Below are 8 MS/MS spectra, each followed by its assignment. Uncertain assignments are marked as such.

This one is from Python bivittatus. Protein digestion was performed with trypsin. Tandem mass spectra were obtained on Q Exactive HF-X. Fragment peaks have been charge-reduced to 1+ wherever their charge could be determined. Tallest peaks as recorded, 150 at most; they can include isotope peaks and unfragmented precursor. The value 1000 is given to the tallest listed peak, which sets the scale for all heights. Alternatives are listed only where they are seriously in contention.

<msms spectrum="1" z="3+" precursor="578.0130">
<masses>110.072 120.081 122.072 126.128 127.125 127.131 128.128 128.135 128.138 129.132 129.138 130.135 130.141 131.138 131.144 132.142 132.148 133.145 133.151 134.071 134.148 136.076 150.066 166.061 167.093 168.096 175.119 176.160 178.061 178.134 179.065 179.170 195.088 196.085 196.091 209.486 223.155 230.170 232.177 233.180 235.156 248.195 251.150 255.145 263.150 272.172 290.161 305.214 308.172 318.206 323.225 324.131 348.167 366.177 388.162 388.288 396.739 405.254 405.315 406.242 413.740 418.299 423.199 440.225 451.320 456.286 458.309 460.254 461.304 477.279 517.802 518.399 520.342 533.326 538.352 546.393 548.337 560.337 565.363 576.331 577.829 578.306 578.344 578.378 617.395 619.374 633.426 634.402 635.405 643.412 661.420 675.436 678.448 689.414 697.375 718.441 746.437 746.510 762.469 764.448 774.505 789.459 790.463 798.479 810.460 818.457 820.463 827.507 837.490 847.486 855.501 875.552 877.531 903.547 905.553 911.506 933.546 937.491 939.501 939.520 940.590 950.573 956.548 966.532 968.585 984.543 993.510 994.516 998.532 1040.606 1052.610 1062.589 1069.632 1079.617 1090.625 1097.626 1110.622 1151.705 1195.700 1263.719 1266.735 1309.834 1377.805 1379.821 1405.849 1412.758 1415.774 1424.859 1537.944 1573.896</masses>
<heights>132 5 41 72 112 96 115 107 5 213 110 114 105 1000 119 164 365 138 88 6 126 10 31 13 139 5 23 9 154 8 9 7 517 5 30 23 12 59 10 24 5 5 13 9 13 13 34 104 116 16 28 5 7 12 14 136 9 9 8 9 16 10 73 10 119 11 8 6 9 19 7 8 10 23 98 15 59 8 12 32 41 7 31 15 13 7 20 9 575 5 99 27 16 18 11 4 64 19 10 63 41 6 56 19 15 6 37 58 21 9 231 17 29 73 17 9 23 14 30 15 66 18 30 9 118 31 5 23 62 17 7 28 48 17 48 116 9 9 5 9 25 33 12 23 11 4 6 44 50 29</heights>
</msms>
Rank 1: [+304.2071]-ISHQIDVPSK[+304.2071]
Certainty: uncertain, 50%
Other possibilities: none found
Peak identities: 451.320 is y1, 538.352 is y2, 635.405 is y3, 318.206 is y3^2, 418.299 is b1, 1097.626 is b7, 520.342 is y2-18, 617.395 is y3-18, 1079.617 is b7-18, 1069.632 is a7, 110.072 is H immonium, 305.214 is intact tag, 126.128 is tag reporter, 127.125 is tag reporter, 127.131 is tag reporter, 128.128 is tag reporter, 128.135 is tag reporter, 128.138 is tag reporter, 129.132 is tag reporter, 129.138 is tag reporter, 130.135 is tag reporter, 130.141 is tag reporter, 131.138 is tag reporter, 131.144 is tag reporter, 132.142 is tag reporter, 132.148 is tag reporter, 133.145 is tag reporter, 133.151 is tag reporter, 134.148 is tag reporter

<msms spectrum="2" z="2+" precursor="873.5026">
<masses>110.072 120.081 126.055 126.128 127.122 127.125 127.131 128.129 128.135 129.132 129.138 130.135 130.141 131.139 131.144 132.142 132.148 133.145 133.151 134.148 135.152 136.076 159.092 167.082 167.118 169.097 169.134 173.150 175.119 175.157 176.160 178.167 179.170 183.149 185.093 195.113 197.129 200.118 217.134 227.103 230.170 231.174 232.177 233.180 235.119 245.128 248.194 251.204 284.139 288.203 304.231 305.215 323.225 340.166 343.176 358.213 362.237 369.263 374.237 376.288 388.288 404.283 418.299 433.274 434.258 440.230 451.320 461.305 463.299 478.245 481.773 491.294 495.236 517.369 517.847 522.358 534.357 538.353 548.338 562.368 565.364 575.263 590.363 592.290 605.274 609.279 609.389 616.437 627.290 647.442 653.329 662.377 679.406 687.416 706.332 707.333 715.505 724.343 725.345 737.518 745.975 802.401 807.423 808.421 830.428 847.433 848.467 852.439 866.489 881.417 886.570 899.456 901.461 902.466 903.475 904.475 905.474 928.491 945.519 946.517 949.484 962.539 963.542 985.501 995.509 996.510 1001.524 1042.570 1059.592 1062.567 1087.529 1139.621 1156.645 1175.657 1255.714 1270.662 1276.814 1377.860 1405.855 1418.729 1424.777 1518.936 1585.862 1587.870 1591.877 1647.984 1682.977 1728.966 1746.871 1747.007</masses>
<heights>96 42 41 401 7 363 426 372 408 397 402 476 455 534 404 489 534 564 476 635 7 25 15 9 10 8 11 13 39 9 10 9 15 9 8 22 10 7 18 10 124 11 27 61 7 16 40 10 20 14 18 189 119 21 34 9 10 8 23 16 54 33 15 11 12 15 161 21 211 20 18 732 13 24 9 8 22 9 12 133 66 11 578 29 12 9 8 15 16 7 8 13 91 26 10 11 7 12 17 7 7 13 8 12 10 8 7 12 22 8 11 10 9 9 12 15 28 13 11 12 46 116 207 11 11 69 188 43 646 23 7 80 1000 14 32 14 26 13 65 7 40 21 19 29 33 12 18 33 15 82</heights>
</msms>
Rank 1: [+304.2071]-WVPPPWNNK[+304.2071]
Certainty: probable, 95%
Other possibilities: none found
Peak identities: 451.320 is y1, 565.364 is y2, 679.406 is y3, 962.539 is y5, 481.773 is y5^2, 1059.592 is y6, 1156.645 is y7, 1255.714 is y8, 491.294 is b1, 590.363 is b2, 687.416 is b3, 548.338 is y2-17, 662.377 is y3-17, 848.467 is y4-17, 945.519 is y5-17, 1042.570 is y6-17, 1139.621 is y7-17, 463.299 is a1, 562.368 is a2, 167.118 is internal PP-28, 169.134 is internal VP-28, 195.113 is internal PP, 197.129 is internal VP, 284.139 is internal PW, 478.245 is internal PPPW, 495.236 is internal PPWN, 592.290 is internal PPPWN, 609.279 is internal PPWNN, 706.332 is internal PPPWNN, 159.092 is W immonium, 305.215 is intact tag, 126.128 is tag reporter, 127.122 is tag reporter, 127.125 is tag reporter, 127.131 is tag reporter, 128.129 is tag reporter, 128.135 is tag reporter, 129.132 is tag reporter, 129.138 is tag reporter, 130.135 is tag reporter, 130.141 is tag reporter, 131.139 is tag reporter, 131.144 is tag reporter, 132.142 is tag reporter, 132.148 is tag reporter, 133.145 is tag reporter, 133.151 is tag reporter, 134.148 is tag reporter, 135.152 is tag reporter, 946.517 is y5-17 iso1

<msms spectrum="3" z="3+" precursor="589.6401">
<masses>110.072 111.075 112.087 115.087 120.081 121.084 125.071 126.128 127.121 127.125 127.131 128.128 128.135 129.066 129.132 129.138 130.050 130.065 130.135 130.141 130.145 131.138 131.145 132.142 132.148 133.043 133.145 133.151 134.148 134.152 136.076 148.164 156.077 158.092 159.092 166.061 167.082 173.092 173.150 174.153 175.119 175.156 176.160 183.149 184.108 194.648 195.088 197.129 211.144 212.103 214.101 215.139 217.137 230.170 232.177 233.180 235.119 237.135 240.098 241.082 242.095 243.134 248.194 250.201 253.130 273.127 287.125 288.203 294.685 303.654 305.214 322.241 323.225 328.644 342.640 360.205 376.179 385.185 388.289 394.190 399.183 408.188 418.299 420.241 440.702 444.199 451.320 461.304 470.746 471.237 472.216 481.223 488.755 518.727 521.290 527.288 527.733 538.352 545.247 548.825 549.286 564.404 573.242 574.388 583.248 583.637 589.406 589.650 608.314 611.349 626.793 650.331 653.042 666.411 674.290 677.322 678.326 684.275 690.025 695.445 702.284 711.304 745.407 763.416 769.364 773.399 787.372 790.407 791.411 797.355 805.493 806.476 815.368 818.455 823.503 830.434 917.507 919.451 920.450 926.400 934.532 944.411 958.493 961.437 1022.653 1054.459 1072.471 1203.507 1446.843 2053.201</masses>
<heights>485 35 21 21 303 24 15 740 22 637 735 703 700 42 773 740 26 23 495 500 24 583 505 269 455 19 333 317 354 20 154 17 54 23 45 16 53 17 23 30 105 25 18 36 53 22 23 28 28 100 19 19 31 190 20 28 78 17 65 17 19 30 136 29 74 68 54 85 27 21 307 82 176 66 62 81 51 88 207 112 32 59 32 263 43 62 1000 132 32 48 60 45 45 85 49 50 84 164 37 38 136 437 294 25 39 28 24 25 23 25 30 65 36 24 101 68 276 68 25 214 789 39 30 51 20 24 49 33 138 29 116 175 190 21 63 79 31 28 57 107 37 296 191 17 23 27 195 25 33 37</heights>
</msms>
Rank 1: no confident match

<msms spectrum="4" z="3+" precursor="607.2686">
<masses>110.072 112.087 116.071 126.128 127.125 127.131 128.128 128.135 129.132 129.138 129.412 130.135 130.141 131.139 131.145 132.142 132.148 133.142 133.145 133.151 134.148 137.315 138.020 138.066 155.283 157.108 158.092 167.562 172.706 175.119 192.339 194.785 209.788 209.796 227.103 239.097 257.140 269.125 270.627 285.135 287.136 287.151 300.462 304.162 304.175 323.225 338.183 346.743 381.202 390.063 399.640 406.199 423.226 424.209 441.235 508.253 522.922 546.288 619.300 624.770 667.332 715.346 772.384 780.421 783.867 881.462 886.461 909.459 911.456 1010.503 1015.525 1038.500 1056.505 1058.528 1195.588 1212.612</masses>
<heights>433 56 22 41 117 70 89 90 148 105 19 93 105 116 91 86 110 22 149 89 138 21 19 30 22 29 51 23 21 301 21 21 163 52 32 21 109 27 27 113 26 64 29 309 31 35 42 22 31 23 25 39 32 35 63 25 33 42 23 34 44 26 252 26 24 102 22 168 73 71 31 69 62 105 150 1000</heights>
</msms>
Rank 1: [+42.0106]-M[+15.9949]HDSGK[+304.2071]DDM[+15.9949]SYR
Certainty: outside chance, 25%
Other possibilities: none found
Peak identities: 175.119 is y1, 338.183 is y2, 624.770 is b8^2, 157.108 is y1-18, 158.092 is y1-17, 508.253 is y4-64, 110.072 is H immonium, 112.087 is R-17 immonium, 126.128 is tag reporter, 127.125 is tag reporter, 127.131 is tag reporter, 128.128 is tag reporter, 128.135 is tag reporter, 129.132 is tag reporter, 129.138 is tag reporter, 130.135 is tag reporter, 130.141 is tag reporter, 131.139 is tag reporter, 131.145 is tag reporter, 132.142 is tag reporter, 132.148 is tag reporter, 133.142 is tag reporter, 133.145 is tag reporter, 133.151 is tag reporter, 134.148 is tag reporter

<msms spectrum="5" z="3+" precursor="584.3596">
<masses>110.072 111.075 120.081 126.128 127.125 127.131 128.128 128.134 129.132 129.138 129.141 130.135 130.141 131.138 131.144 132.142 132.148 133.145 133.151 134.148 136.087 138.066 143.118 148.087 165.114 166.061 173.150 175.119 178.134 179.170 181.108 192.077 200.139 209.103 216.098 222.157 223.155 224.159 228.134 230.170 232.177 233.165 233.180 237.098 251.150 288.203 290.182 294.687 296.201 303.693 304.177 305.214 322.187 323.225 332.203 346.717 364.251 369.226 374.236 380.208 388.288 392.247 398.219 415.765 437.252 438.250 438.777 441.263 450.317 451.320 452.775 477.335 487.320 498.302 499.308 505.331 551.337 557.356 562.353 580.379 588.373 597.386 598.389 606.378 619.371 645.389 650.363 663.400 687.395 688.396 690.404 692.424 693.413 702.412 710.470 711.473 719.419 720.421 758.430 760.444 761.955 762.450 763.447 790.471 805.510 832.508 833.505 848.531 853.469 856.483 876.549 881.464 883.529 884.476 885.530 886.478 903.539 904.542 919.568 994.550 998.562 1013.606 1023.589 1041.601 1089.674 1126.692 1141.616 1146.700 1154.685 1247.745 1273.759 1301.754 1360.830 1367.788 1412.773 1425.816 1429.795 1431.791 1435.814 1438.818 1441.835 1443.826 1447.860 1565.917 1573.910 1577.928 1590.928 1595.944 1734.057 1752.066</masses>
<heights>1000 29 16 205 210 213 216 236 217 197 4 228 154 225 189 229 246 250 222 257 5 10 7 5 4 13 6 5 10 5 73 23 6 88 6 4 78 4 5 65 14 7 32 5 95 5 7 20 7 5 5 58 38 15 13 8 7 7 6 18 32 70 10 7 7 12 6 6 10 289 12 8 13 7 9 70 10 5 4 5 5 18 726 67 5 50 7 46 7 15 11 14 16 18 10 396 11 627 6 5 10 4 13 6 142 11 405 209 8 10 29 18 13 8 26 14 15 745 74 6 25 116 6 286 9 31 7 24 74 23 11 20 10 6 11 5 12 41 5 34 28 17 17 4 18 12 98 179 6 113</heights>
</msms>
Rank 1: unidentified

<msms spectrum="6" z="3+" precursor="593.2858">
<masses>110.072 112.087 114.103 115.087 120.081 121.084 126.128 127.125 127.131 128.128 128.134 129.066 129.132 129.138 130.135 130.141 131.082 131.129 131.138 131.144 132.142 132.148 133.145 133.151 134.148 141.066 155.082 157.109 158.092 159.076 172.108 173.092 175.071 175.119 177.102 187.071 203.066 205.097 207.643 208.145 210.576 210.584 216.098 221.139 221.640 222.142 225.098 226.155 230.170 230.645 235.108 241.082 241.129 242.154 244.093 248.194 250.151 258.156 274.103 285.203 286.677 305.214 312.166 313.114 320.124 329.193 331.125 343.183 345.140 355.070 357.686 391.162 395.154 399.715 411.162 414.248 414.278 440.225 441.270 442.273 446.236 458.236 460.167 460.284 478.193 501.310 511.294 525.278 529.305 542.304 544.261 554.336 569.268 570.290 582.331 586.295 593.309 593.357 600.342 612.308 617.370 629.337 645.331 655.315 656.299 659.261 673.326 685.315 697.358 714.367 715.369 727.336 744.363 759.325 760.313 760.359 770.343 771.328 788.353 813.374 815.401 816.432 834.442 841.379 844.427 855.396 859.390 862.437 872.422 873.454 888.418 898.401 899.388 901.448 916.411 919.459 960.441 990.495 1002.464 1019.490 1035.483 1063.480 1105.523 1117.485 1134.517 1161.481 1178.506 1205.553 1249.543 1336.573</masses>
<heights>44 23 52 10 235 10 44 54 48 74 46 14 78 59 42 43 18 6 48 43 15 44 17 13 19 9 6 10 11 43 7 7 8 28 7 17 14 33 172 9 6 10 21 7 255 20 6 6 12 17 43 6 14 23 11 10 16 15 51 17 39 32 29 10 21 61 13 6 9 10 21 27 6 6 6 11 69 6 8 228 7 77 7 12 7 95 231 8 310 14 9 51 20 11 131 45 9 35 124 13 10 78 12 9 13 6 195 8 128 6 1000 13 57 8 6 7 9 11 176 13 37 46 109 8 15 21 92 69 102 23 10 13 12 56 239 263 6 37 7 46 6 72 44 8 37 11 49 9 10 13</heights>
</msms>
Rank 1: not identified

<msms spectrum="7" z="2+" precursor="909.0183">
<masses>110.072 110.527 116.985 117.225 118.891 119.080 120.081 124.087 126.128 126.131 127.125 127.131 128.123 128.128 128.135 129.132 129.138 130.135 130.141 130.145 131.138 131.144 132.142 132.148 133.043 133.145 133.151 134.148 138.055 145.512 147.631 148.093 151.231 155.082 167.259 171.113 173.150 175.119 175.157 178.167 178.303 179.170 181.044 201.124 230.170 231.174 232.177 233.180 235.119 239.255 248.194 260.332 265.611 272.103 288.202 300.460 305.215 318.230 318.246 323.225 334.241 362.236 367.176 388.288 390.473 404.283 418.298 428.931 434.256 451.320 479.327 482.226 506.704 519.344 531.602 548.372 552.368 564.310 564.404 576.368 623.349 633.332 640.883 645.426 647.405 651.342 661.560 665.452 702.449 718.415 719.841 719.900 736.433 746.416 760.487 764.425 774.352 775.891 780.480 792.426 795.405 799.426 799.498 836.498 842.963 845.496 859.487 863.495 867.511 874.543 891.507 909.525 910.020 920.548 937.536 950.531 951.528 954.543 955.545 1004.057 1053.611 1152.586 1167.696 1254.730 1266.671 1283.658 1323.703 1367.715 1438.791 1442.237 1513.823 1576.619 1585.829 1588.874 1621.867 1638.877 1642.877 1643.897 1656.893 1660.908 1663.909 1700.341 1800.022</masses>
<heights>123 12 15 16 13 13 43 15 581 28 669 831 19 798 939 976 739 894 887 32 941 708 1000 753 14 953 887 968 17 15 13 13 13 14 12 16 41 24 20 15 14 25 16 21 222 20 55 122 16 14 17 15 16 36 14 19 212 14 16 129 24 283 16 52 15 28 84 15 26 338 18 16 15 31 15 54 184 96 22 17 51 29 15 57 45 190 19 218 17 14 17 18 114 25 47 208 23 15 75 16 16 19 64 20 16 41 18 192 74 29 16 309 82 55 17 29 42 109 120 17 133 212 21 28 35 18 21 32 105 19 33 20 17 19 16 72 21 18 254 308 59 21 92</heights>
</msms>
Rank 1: no peptide assigned

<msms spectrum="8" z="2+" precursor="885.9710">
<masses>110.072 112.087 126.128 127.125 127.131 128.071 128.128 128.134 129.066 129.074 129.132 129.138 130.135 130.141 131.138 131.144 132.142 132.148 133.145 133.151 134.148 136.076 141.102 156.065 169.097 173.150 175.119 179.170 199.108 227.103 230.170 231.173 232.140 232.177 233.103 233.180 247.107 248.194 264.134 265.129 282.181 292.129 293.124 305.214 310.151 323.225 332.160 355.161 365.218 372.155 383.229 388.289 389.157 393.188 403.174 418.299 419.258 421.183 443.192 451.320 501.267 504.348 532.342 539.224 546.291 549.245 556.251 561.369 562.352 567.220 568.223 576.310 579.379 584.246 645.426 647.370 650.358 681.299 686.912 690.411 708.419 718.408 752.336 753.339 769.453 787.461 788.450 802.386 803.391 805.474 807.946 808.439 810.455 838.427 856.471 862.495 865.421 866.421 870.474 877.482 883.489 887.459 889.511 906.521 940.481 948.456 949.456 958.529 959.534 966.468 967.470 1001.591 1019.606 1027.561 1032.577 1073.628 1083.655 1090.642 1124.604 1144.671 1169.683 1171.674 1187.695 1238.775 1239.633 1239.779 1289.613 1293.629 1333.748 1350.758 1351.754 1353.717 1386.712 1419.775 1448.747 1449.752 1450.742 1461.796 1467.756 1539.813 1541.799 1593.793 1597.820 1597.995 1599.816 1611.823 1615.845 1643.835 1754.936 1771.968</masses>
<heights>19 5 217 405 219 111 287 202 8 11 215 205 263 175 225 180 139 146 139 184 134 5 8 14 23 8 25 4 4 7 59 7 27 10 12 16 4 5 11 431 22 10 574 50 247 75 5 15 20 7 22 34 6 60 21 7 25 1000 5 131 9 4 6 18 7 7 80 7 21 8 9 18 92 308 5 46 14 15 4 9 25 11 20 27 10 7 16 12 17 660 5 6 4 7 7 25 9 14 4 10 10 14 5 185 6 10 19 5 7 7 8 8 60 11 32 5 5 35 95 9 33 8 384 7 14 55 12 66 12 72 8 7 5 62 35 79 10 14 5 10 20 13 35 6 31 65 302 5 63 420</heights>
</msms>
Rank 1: none found